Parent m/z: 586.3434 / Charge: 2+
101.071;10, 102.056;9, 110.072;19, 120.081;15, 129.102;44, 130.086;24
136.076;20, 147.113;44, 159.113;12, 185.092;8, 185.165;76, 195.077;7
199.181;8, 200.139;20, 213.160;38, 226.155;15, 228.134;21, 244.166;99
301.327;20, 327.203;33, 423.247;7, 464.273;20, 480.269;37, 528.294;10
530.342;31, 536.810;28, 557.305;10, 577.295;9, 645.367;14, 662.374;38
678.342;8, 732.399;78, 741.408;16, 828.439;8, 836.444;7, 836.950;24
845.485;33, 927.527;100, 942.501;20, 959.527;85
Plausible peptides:
  VLNLSDNRLK | 0.65
  VINLSDNRLK | 0.35
The I/L forms fit the peaks equally well.
Marked peaks (best match): y1 147.113, y4 530.342, y5 645.367, y6 732.399, y7 845.485, y7^2+ 423.247, y8 959.527, y8^2+ 480.269, y9^2+ 536.810, b2 213.160, b3 327.203, y1-H2O 129.102, y1-NH3 130.086, y8-NH3 942.501, y9-NH3^2+ 528.294, a2 185.165, int(LN-CO) 200.139, int(LN) 228.134

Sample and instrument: Species of origin: Mus musculus. Recorded for this sample: strain: C57BL/10J; extract: SDS lysate, MED FASP LysC and trypsin digest. Digested with trypsin. Mass spectrometer: Q Exactive HF. Fragmentation method: HCD.